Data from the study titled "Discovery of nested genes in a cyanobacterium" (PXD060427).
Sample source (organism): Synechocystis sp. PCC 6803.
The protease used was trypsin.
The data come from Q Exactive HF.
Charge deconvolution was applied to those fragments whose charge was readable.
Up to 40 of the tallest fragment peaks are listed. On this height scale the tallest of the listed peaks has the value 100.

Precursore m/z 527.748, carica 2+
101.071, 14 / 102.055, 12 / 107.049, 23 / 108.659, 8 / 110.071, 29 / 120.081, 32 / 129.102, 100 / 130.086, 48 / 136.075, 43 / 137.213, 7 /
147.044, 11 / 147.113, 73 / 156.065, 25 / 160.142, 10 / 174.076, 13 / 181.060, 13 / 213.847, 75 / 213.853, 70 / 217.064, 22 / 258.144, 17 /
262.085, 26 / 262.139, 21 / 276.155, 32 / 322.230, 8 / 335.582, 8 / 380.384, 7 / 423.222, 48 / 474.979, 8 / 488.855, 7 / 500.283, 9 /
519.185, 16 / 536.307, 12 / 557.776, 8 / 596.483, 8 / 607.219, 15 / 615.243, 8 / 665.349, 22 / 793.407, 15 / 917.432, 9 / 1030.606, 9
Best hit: M(ox)NQEIFEK
Estimated probability: 99%
Molecular formula: C45H71N11O16S
Theoretical neutral mass: 1053.4801 Da
Share of listed intensity explained: 50%
Cleavages seen: 6 of 7
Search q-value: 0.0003
From protein: Acyl carrier protein (acpP, P20804)
Location: 1-8
Organism: Synechocystis sp.
Observed mass: 1053.481 Da
Fragment annotation: 101.071 (imm(Q)) | 102.055 (imm(E)) | 120.081 (imm(F)) | 129.102 (y1-H2O) | 130.086 (y1-NH3) | 147.113 (y1) | 258.144 (y2-H2O) | 262.085 (b2) | 276.155 (y2) | 423.222 (y3) | 519.185 (b4) | 536.307 (y4) | 615.243 (b5-NH3) | 665.349 (y5) | 793.407 (y6)